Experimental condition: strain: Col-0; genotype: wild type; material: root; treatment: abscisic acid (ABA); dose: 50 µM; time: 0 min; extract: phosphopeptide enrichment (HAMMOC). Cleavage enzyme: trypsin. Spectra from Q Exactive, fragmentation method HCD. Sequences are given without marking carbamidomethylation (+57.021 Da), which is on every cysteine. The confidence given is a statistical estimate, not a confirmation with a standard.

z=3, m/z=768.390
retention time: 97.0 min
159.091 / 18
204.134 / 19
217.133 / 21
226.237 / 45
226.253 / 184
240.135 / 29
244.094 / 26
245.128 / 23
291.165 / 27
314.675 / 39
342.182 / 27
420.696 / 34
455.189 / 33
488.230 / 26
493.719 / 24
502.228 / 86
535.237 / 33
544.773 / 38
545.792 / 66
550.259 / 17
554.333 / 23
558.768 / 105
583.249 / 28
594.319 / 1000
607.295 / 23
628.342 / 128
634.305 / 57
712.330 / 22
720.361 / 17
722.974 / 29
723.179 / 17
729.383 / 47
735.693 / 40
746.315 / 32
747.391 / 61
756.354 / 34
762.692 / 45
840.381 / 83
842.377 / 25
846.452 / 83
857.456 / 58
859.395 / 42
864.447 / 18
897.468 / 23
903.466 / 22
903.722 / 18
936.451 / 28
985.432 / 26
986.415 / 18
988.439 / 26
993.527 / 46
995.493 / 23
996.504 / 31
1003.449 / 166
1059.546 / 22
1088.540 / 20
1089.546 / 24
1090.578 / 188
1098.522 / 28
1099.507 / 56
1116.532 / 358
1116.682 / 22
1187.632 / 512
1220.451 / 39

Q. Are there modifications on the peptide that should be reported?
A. Modifications to report: none.

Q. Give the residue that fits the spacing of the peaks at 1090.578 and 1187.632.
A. gap=97.054; residue=proline (P); residue mass=97.053

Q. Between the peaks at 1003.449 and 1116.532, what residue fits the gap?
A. The step is 113.083; leucine or isoleucine (L/I) has residue mass 113.084 and matches it.

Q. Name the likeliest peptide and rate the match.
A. {"KEPGANDQYLPPFVIVDESGK": 0.99}

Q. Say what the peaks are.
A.
y2: 204.134
y3: 291.165
y5: 535.237
y6: 634.305
y7: 747.391
y8: 846.452
y9: 993.527
y10: 1090.578
y10^2+: 545.792
y11: 1187.632
y11^2+: 594.319
b7: 712.330
b8: 840.381
b8^2+: 420.696
b9: 1003.449
b9^2+: 502.228
b10: 1116.532
b10^2+: 558.768
b11^2+: 607.295
y7-H2O: 729.383
b2-H2O: 240.135
b9-H2O: 985.432
b9-NH3: 986.415
b9-NH3^2+: 493.719
b10-H2O: 1098.522
b10-NH3: 1099.507
b10-NH3^2+: 550.259
a10: 1088.540
int PF-CO: 217.133
int DQ: 244.094
int PF: 245.128
int PPF: 342.182
int PGAND: 455.189
int PPFVI: 554.333
int PGANDQ: 583.249
a10 13C: 1089.546

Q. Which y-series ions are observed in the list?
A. y2, y3, y5, y6, y7, y8, y9, y10 and y11.

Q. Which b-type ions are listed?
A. b7, b8, b9, b10 and b11.

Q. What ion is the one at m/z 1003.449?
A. At m/z 1003.449 the ion is b9, which denotes the first 9 residues (KEPGANDQY), charge 1+.

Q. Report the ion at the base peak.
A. Identity of m/z 594.319: y11^2+ - the last 11 residues (PPFVIVDESGK), charge 2+.